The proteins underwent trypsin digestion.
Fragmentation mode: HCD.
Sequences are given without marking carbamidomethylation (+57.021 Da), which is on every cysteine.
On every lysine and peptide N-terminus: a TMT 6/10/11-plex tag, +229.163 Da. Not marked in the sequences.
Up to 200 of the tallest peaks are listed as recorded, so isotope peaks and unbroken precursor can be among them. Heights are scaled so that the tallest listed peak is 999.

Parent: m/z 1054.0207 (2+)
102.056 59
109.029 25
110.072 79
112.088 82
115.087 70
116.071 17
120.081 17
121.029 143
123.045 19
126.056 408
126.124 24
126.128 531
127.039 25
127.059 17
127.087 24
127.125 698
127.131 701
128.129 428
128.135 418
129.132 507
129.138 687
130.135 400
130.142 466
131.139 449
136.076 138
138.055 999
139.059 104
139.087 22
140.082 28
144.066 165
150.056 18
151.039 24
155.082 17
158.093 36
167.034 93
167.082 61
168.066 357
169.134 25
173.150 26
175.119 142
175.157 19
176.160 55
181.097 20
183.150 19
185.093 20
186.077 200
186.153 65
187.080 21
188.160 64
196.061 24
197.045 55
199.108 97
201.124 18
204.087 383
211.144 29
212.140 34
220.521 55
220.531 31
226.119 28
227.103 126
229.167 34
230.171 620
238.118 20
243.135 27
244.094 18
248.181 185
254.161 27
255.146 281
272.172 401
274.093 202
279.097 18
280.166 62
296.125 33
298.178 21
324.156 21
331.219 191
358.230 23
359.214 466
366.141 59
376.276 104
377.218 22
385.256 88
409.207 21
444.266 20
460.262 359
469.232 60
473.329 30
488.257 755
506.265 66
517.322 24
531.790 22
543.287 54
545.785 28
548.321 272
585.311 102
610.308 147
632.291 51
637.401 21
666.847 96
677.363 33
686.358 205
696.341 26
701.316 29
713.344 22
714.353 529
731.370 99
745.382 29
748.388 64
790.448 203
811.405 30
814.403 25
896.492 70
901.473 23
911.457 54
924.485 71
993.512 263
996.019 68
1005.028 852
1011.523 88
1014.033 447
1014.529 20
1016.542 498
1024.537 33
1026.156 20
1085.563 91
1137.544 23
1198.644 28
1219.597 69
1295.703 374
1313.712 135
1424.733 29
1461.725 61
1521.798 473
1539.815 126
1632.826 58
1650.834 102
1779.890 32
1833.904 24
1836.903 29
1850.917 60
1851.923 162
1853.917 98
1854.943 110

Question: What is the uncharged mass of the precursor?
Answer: 2106.027 Da [(m/z − 1.00728) × 2].

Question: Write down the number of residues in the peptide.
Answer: 15 residues long.

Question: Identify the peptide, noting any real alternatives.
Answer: EEPEPLS[+79.9663]PELEYIPR, 0.99

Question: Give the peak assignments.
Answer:
102.056 → E immonium
112.088 → R-NH3 immonium
126.124 → reporter
126.128 → reporter
127.125 → reporter
127.131 → reporter
128.129 → reporter
128.135 → reporter
129.132 → reporter
129.138 → reporter
130.135 → reporter
130.142 → reporter
131.139 → reporter
136.076 → Y immonium
158.093 → y(1)-NH3
175.119 → y(1)
183.150 → int(PL-CO)
199.108 → int(EP-CO)
211.144 → int(PL)
227.103 → int(EP)
230.171 → whole tag
243.135 → int(EL)
254.161 → y(2)-H2O
255.146 → y(2)-NH3
272.172 → y(2)
324.156 → int(PEP)
331.219 → a(1)
359.214 → b(1)
385.256 → y(3)
460.262 → a(2)
469.232 → int(PELE)
488.257 → b(2)
543.287 → y(9)-H3PO4++
548.321 → y(4)
585.311 → b(3)
632.291 → int(PELEY)
677.363 → y(5)
686.358 → a(4)
696.341 → b(4)-H2O
714.353 → b(4)
745.382 → int(PELEYI)
790.448 → y(6)
811.405 → b(5)
896.492 → a(6)
901.473 → y(7)-H2O
924.485 → b(6)
993.512 → b(7)-H3PO4
1005.028 → precursor-H3PO4++
1016.542 → y(8)
1085.563 → y(9)-H3PO4
1198.644 → y(10)-H3PO4
1219.597 → b(9)-H3PO4
1295.703 → y(11)-H3PO4
1424.733 → y(12)-H3PO4
1461.725 → b(11)-H3PO4
1521.798 → y(13)-H3PO4
1650.834 → y(14)-H3PO4

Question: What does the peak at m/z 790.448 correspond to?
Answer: Peak m/z 790.448 -> y(6): the last 6 residues (LEYIPR), charge 1+.

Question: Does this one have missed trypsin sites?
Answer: No missed sites.

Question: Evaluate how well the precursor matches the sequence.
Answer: +6.8 ppm, based on a calculated m/z of 1054.0135.

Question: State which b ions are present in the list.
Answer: b1, b2, b3, b4, b5 and b6.